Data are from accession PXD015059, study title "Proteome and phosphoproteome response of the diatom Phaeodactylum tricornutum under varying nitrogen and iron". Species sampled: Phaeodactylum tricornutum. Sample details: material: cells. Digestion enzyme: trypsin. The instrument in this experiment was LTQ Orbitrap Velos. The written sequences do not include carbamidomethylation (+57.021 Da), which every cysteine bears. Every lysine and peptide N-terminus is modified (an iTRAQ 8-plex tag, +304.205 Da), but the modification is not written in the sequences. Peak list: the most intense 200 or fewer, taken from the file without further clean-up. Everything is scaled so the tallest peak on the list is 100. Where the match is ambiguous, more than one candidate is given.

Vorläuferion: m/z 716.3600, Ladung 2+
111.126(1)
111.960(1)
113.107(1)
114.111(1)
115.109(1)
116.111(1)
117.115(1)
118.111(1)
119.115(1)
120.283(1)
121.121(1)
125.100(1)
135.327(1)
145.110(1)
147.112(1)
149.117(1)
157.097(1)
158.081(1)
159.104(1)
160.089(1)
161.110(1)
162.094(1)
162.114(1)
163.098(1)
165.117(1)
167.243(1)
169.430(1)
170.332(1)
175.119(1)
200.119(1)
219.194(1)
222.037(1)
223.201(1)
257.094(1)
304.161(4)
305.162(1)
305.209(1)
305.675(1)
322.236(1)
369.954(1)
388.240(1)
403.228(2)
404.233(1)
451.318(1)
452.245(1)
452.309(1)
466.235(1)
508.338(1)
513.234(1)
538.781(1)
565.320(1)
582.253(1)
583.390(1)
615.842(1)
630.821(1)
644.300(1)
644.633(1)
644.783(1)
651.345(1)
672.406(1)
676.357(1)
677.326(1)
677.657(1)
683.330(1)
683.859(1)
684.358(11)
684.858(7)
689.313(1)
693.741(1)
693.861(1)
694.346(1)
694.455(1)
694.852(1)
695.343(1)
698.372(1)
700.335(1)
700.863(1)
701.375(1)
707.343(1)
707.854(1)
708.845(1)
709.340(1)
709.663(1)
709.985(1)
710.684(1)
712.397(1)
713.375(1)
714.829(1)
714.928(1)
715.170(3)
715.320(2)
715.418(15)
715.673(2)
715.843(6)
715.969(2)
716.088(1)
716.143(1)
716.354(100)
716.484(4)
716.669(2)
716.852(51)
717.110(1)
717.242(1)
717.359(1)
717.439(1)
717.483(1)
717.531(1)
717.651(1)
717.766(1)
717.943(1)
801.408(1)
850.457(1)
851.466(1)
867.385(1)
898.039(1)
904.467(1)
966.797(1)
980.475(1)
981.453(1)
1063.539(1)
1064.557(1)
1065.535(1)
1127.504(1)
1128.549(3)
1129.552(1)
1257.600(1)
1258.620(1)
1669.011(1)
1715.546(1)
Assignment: M(ox)LGIN(deam)YDER [fairly high]
Monoisotopic mass: 1430.7018 Da
Bond coverage: 5 of 8
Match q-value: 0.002
Source protein: Prohibitin (PHATRDRAFT_12799, B7G0J8)
Organism: Phaeodactylum tricornutum
Observed mass: 1430.705 Da
Order not fixed by the main ion series: G3-N5, Y6-D7
Peak annotations:
prec++	716.354
prec++ isotope	716.852
prec-CH4SO++	684.358
prec-CH4SO++ isotope	684.858
y2	304.161
b7	1128.549
b7 isotope	1129.552
b5	850.457
y4	582.253
y1	175.119
prec-H2O++	707.343
b1	452.245
prec++ 2nd isotope	717.359
y8	980.475
prec-NH3++	707.854
y7	867.385
b7-CH4SO	1064.557
reporter	117.115
reporter	114.111
reporter	121.121
b8	1257.600
reporter	113.107
y2 isotope	305.162
reporter	116.111
reporter	118.111
b5 isotope	851.466
reporter	115.109
reporter	119.115